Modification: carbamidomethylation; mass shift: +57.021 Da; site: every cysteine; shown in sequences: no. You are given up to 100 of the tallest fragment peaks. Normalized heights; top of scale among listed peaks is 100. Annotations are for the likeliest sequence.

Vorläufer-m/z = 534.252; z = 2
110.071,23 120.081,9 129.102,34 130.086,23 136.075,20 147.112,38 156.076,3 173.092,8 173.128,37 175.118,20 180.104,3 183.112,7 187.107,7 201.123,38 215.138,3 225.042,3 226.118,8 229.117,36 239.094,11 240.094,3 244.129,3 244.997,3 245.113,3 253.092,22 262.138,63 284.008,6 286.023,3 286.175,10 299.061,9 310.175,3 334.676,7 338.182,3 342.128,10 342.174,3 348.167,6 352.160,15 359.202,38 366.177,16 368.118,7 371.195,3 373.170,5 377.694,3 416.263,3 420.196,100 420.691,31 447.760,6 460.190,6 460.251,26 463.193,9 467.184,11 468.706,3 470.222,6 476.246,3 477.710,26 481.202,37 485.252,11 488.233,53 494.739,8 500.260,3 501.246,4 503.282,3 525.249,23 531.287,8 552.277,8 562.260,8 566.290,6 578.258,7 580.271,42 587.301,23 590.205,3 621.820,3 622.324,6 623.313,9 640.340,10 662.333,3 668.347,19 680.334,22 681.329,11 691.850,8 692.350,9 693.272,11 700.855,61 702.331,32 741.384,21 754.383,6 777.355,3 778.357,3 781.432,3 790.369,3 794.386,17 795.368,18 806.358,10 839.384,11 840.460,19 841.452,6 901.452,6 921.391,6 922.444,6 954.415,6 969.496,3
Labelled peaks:
y7^2: 420.196
y2: 262.138
y4: 488.233
b5: 580.271
y1: 147.112
a2: 201.123
b4: 481.202
b2: 229.117
y1-H2O: 129.102
y6: 702.331
y8^2: 477.710
y1-NH3: 130.086
H immonium: 110.071
y5: 587.301
parent-H2O^2: 525.249
int. DH: 253.092
b3: 366.177
int. HDV: 352.160
y7: 839.384
int. DHDV: 467.184
b7: 806.358
int. PED: 342.128
b4-H2O: 463.193
b5-H2O: 562.260
a5: 552.277
int. DHD: 368.118
y4-H2O: 470.222
b3-H2O: 348.167
y8: 954.415
b8: 921.391
y3-H2O: 373.170
y8-H2O^2: 468.706
y2-NH3: 245.113
y2-H2O: 244.129
a3: 338.182
Possible peptides:
1. LDHDVPEDK, 99%
Elemental formula: C45H70N12O18; Calculated mass: 1066.4931 Da; Organism: Homo sapiens; Order taken from the database: P6-E7

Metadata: The sample analysed here came from Homo sapiens. The experiment used HCD for fragmentation.